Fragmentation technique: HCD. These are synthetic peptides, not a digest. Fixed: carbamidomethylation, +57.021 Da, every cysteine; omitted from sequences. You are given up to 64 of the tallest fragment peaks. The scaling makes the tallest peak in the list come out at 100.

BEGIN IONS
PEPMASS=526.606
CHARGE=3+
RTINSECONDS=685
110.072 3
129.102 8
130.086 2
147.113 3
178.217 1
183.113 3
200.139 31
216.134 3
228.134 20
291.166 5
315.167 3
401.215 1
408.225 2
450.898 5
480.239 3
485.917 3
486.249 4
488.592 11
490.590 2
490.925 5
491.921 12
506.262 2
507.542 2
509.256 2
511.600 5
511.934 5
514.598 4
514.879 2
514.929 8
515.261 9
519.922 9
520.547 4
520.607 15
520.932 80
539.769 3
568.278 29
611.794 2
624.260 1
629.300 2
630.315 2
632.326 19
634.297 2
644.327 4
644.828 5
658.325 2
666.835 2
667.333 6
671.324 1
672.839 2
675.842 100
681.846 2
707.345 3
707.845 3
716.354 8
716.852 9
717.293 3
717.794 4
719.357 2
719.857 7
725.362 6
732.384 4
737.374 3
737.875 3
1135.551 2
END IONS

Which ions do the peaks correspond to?
147.113 y(1) +K, 291.166 y(3) +GS, 401.215 y(7)++, 539.769 y(9)++ +YN, 1135.551 y(10) +G, 568.278 y(10)++, 632.326 y(11)++ +K, 675.842 y(12)++ +S, 450.898 y(12)+++, 732.384 y(13)++ +L, 488.592 y(13)+++, 228.134 b(2) +NL, 315.167 b(3) +S, 644.327 b(11)++, 672.839 b(12)++ +G, 716.354 b(13)++ +S, 129.102 y(1)-H2O, 130.086 y(1)-NH3, 216.134 y(2)-H2O, 666.835 y(12)-H2O++, 667.333 y(12)-NH3++, 707.345 b(13)-H2O++, 707.845 b(13)-NH3++, 200.139 a(2), 520.607 prec-H2O+++, 520.932 prec-NH3+++, 644.828 b(11)++ 13C, 716.852 b(13)++ 13C

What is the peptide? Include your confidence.
NLSKGYNQRPEGSK [confident, 99%]